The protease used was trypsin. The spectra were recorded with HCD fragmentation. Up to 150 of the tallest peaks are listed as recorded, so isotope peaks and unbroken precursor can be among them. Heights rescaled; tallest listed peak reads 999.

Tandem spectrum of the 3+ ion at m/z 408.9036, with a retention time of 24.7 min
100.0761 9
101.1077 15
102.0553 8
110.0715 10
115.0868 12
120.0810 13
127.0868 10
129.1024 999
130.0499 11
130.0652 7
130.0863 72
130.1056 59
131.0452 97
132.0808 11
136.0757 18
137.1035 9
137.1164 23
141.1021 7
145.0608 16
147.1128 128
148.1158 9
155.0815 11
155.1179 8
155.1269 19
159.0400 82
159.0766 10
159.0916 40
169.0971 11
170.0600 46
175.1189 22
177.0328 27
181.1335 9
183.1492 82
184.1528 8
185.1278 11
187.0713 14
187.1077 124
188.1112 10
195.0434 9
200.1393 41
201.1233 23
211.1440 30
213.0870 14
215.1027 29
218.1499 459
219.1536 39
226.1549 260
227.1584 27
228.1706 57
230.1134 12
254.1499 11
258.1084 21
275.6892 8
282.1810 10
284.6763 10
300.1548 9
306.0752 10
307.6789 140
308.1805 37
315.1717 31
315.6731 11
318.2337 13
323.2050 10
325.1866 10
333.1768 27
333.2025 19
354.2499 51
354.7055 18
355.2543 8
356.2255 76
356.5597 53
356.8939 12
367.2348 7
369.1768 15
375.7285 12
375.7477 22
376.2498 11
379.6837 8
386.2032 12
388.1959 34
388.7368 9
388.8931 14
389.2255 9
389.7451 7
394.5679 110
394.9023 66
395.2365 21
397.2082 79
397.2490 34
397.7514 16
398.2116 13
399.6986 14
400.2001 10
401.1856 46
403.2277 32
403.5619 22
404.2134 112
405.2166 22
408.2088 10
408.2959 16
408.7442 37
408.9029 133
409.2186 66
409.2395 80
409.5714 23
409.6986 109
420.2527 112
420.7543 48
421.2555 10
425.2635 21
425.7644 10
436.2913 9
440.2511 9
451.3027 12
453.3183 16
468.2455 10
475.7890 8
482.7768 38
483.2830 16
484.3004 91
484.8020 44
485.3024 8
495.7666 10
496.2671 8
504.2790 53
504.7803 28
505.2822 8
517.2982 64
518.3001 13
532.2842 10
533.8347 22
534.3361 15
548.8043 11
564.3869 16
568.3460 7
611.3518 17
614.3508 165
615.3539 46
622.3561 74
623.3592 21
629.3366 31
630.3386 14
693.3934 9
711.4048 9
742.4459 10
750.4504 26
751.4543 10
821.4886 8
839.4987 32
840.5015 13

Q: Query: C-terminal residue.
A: Lysine, K.

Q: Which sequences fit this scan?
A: (carb)-DVKPKPIADAK, 99%

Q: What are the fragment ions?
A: Imm-K at 101.1077, y_1-H2O at 129.1024, y_1-NH3 at 130.0863, a_1 at 131.0452, y_1 at 147.1128, y_1 13C at 148.1158, b_1 at 159.0400, y_2-H2O at 200.1393, y_2-NH3 at 201.1233, y_2 at 218.1499, y_2 13C at 219.1536, a_2 at 230.1134, b_2 at 258.1084, internal-PIA at 282.1810, internal-IAD at 300.1548, y_6^2+ at 307.6789, y_6^2+ 13C at 308.1805, y_9^3+ at 323.2050, y_3 at 333.1768, internal-KPK at 354.2499, b_6^2+ at 354.7055, internal-KPK 13C at 355.2543, y_10^3+ at 356.2255, y_10^3+ 13C at 356.5597, y_10^3+ 13C2 at 356.8939, b_3-NH3 at 369.1768, b_3 at 386.2032, internal-PIAD at 397.2082, internal-PIAD 13C at 398.2116, parent-NH3^3+ at 403.2277, parent-NH3^3+ 13C at 403.5619, y_4 at 404.2134, y_4 13C at 405.2166, parent^3+ at 408.9029, parent^3+ 13C at 409.2395, parent^3+ 13C2 at 409.5714, y_8^2+ at 420.2527, y_8^2+ 13C at 420.7543, y_8^2+ 13C2 at 421.2555, internal-PKPI at 436.2913, internal-KPKP at 451.3027, internal-VKPK at 453.3183, internal-PIADA at 468.2455, y_9-NH3^2+ at 475.7890, y_9^2+ at 484.3004, y_9^2+ 13C at 484.8020, y_9^2+ 13C2 at 485.3024, b_9-NH3^2+ at 495.7666, b_9-NH3^2+ 13C at 496.2671, b_9^2+ at 504.2790, b_9^2+ 13C at 504.7803, b_9^2+ 13C2 at 505.2822, y_5 at 517.2982, y_5 13C at 518.3001, y_10^2+ at 533.8347, y_10^2+ 13C at 534.3361, b_5 at 611.3518, y_6 at 614.3508, y_6 13C at 615.3539, internal-PKPIAD at 622.3561, internal-PKPIAD 13C at 623.3592, y_7 at 742.4459, b_7 at 821.4886, y_8 at 839.4987, y_8 13C at 840.5015